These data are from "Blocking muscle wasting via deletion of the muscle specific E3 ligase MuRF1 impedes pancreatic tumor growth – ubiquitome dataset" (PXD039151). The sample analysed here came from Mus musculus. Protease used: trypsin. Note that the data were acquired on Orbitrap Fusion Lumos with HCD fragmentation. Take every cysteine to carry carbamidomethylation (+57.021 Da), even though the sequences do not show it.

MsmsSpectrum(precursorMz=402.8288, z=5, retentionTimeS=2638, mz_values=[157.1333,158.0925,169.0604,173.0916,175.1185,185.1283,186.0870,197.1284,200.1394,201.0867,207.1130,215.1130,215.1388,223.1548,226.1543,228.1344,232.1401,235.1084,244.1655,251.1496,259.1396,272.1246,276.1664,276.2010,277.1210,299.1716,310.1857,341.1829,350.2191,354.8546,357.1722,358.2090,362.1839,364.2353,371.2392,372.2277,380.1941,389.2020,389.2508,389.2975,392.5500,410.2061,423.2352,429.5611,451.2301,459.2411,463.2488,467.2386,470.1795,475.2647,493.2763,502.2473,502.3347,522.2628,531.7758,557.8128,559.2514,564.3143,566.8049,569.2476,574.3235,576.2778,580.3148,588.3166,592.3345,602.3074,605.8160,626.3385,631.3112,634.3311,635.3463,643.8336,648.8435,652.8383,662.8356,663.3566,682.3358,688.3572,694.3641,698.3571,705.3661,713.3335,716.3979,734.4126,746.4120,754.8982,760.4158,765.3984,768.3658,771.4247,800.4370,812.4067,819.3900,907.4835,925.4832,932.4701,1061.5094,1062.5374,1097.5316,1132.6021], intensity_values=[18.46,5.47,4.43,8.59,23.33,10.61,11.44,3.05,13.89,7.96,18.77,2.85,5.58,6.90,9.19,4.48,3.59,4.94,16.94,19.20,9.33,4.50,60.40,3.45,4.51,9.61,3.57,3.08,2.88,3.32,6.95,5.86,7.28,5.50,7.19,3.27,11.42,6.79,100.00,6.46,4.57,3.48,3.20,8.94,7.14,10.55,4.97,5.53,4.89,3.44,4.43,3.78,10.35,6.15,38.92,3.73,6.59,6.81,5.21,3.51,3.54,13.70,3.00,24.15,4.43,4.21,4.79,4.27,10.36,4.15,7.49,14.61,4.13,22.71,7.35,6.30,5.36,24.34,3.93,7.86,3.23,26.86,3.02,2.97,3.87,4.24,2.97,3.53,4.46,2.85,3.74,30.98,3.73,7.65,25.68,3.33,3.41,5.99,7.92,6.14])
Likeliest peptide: LANLSK(+114.04)HPKFEEILTR
Estimated probability: 0.70
Other candidates: LANLSKHPK(+114.04)FEEILTR (confidence 0.25)
The peaks do not settle the modification site.
Protein: Creatine kinase M-type (Ckm, P07310)
Residues: 299-314
Protein's organism: Mus musculus
Precursor neutral mass: 2009.108 Da
Interpreted peaks for the first candidate:
m/z 175.1185: y1
m/z 276.1664: y2
m/z 389.2508: y3
m/z 502.3347: y4
m/z 760.4158: y6
m/z 907.4835: y7
m/z 635.3463: y10(2+)
m/z 185.1283: b2
m/z 299.1716: b3
m/z 754.8982: b12(2+)
m/z 158.0925: y1-NH3
m/z 259.1396: y2-NH3
m/z 371.2392: y3-H2O
m/z 372.2277: y3-NH3
m/z 557.8128: y9-H2O(2+)
m/z 626.3385: y10-H2O(2+)
m/z 157.1333: a2
m/z 467.2386: internal SK(+114.04)H
m/z 631.3112: internal PKFEE